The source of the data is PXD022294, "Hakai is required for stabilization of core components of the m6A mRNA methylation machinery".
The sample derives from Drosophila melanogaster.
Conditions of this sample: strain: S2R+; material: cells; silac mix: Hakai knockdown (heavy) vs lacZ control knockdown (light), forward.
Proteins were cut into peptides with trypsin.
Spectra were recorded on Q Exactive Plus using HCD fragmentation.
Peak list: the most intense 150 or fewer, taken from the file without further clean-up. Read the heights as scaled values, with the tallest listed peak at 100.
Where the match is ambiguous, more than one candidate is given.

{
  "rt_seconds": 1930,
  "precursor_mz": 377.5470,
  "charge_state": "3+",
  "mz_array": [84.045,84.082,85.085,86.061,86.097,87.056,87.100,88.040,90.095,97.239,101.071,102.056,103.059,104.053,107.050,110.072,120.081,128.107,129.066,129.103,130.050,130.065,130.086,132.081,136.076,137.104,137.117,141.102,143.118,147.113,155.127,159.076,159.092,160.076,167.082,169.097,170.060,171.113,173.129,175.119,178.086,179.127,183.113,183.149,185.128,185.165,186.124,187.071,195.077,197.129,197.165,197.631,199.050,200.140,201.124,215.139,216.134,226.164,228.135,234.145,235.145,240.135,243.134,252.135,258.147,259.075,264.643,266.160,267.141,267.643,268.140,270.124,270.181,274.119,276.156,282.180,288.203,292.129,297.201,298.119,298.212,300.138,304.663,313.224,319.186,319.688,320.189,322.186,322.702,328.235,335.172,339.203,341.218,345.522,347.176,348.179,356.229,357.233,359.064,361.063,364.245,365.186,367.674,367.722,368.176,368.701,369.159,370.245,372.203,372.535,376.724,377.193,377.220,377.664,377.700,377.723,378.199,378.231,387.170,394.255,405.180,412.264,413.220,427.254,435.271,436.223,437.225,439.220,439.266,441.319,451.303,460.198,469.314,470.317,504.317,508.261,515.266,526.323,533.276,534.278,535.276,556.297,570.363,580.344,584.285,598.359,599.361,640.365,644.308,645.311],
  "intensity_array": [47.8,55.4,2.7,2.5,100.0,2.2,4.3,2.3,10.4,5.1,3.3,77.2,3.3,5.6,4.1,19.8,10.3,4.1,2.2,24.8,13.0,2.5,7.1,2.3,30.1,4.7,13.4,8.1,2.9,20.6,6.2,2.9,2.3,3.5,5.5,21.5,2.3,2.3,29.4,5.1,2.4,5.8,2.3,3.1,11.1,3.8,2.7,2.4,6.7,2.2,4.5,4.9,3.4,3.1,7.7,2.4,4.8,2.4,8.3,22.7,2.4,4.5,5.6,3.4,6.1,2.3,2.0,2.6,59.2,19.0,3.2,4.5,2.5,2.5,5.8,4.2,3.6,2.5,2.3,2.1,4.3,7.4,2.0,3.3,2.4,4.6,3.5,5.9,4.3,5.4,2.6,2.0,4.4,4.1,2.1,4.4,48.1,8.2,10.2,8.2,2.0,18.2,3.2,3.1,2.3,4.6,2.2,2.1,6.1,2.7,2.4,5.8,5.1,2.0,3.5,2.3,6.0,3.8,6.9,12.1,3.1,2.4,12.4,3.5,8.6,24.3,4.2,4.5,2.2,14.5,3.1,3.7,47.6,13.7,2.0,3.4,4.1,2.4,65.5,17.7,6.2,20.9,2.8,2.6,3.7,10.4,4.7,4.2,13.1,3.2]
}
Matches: {"KAGVLEPAMSK": "99%"}
Elemental formula: C49H87N13O15S | Calculated mass: 1129.6165 Da | Share of listed intensity explained: 63% | Cleavages seen: 8 of 10 | Protein's organism: Drosophila melanogaster | Precursor neutral mass: 1129.619 Da
Fragment annotation: 147.113 = y1; 234.145 = y2; 365.186 = y3; 436.223 = y4; 533.276 = y5; 267.141 = y5^2; 200.140 = b2; 356.229 = b4; 469.314 = b5; 598.359 = b6; 129.103 = y1-H2O; 130.086 = y1-NH3; 216.134 = y2-H2O; 347.176 = y3-H2O; 515.266 = y5-H2O; 644.308 = y6-H2O; 183.113 = b2-NH3; 240.135 = b3-NH3; 120.081 = b3-H2O^2; 339.203 = b4-NH3; 451.303 = b5-H2O; 580.344 = b6-H2O; 328.235 = a4; 441.319 = a5; 570.363 = a6; 101.071 = internal AG-CO; 129.066 = internal AG; 141.102 = internal PA-CO; 169.097 = internal PA; 215.139 = internal LE-CO; 228.135 = internal AGV; 243.134 = internal LE; 270.181 = internal GVL; 300.138 = internal PAM; 341.218 = internal AGVL; 387.170 = internal PAMS; 84.045 = immonium E-H2O; 84.082 = immonium K-NH3; 86.097 = immonium L/I; 102.056 = immonium E; 104.053 = immonium M; 85.085 = immonium K-NH3 isotope; 87.100 = immonium L/I isotope; 103.059 = immonium E isotope; 267.643 = y5^2 isotope; 357.233 = b4 isotope; 437.225 = y4 isotope; 470.317 = b5 isotope; 534.278 = y5 isotope; 599.361 = b6 isotope; 645.311 = y6-H2O isotope